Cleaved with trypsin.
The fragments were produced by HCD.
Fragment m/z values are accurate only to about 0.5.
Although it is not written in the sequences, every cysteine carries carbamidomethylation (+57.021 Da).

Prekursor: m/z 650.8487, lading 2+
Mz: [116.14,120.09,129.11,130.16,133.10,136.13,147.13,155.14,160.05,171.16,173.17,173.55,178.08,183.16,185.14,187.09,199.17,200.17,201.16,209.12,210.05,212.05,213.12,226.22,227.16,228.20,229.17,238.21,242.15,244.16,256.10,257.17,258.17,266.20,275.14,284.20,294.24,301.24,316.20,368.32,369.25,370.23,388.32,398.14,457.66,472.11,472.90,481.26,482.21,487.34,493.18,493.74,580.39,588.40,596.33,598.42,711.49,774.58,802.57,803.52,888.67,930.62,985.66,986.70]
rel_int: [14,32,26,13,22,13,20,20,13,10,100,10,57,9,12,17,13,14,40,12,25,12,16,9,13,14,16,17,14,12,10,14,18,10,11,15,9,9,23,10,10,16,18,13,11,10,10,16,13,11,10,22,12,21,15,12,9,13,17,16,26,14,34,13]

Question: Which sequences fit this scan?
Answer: {"SLDPGGWTVIQK": "firm"}

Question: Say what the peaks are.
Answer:
- 129.11: y1-H2O
- 147.13: y1
- 173.17: a2
- 183.16: b2-H2O
- 201.16: b2
- 257.17: y2-H2O
- 258.17: y2-NH3
- 275.14: y2
- 316.20: b3
- 388.32: y3
- 487.34: y4
- 588.40: y5
- 774.58: y6
- 888.67: y8
- 985.66: y9
- 986.70: y9 isotope

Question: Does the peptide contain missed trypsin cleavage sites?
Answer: None present.